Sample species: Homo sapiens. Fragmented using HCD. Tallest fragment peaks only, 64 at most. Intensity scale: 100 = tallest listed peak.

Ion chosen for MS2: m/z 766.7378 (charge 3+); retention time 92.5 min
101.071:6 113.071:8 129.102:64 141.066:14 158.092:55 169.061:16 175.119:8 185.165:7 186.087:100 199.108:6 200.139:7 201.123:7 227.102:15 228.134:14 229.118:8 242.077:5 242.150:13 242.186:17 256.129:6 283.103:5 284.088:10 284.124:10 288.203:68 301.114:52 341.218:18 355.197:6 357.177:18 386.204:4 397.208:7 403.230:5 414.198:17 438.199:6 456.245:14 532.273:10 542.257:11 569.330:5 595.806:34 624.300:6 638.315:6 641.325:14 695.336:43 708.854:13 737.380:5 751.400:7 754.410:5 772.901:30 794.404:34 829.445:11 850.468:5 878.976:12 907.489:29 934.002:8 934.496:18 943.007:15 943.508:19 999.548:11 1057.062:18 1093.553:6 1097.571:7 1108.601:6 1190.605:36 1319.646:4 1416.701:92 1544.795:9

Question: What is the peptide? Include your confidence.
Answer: NADLQVLKPEPELVYEDLRG (confidence 99%)

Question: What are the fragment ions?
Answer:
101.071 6 imm Q
113.071 8 n/a
129.102 64 n/a
141.066 14 n/a
158.092 55 a2
169.061 16 b2-NH3
175.119 8 n/a
185.165 7 n/a
186.087 100 b2
199.108 6 internal PE-CO
200.139 7 internal QV-CO
201.123 7 internal DL-CO
227.102 15 internal PE
228.134 14 internal QV
229.118 8 internal DL
242.077 5 n/a
242.150 13 internal LQ
242.186 17 internal LK
256.129 6 n/a
283.103 5 b3-H2O
284.088 10 b3-NH3
284.124 10 n/a
288.203 68 n/a
301.114 52 b3
341.218 18 internal LQV
355.197 6 internal KPE
357.177 18 internal DLQ
386.204 4 a4
397.208 7 n/a
403.230 5 n/a
414.198 17 b4
438.199 6 n/a
456.245 14 internal DLQV
532.273 10 n/a
542.257 11 b5
569.330 5 n/a
595.806 34 y10 2+
624.300 6 b6-NH3
638.315 6 n/a
641.325 14 b6
695.336 43 n/a
708.854 13 y12 2+
737.380 5 b7-NH3
751.400 7 n/a
754.410 5 b7
772.901 30 y13 2+
794.404 34 n/a
829.445 11 y14 2+
850.468 5 n/a
878.976 12 y15 2+
907.489 29 n/a
934.002 8 y16-H2O 2+
934.496 18 y16-NH3 2+
943.007 15 y16 2+
943.508 19 y16 2+ 13C
999.548 11 y17 2+
1057.062 18 y18 2+
1093.553 6 y9
1097.571 7 n/a
1108.601 6 b10
1190.605 36 y10
1319.646 4 y11
1416.701 92 y12
1544.795 9 y13

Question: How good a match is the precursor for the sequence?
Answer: Compared with the calculated m/z (766.7374), the error amounts to +0.5 ppm.

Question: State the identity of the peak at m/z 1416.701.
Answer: Peak at m/z 1416.701, assigned y12: the last 12 residues (PEPELVYEDLRG), charge 1+.

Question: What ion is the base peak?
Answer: Identity of m/z 186.087: b2 - the first 2 residues (NA), charge 1+.

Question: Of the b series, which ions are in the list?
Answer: b2, b3, b4, b5, b6, b7 and b10.